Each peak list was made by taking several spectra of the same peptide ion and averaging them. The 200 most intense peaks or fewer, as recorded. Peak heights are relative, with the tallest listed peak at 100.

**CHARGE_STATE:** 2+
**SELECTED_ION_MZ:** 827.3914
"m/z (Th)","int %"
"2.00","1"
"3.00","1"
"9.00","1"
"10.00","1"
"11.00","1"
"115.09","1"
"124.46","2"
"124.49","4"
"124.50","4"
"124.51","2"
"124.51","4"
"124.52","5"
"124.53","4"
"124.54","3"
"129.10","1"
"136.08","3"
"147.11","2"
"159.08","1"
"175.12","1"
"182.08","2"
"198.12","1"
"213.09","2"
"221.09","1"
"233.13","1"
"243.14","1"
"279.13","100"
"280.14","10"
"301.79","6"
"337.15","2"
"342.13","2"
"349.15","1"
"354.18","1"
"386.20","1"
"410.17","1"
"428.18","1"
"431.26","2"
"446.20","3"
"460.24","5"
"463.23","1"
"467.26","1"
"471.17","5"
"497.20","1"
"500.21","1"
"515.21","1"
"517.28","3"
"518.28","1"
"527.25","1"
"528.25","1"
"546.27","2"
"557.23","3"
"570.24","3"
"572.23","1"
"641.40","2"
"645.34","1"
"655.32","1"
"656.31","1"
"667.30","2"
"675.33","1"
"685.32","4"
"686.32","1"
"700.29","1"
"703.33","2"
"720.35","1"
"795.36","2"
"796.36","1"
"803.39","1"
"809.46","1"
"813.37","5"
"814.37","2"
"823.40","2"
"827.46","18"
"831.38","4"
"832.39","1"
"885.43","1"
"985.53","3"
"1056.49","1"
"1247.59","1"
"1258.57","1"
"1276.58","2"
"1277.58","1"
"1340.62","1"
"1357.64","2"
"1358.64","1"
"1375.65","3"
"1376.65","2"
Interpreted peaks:
ion	m/z
y1 +Y	182.08
y2 +P	279.13
y7	823.40
b2 +GT	159.08
b8	703.33
b9 +Q	831.38
b11 +PQ	1056.49
b13 +YG	1276.58
b14 +V	1375.65
b5-H2O	428.18
b6-H2O	515.21
b7-H2O	572.23
b8-H2O	685.32
b9-H2O	813.37
b13-H2O	1258.57
b14-H2O	1357.64
a8	675.33
a9	803.39
YG internal	221.09
QYG internal	349.15
QPQ internal	354.18
SGIQ internal	386.20
PQYG internal	446.20
IQPQ internal	467.26
immonium Y	136.08
y2 iso1	280.14
b8-H2O iso1	686.32
b9-H2O iso1	814.37
b9 iso1	832.39
b13 iso1	1277.58
b14-H2O iso1	1358.64
b14 iso1	1376.65
Likeliest peptide: GTGTESGIQPQYGVPY
Match confidence: good, 90%
Modified residues: none
Molecular formula: C73H108N18O26
Monoisotopic mass: 1652.7682 Da
Share of listed intensity explained: 59%
Bond coverage: 7 of 15
Protein match: Quinoprotein glucose dehydrogenase (gcd, P15877)

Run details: Organism of origin: Escherichia coli. The method of fragmentation was HCD.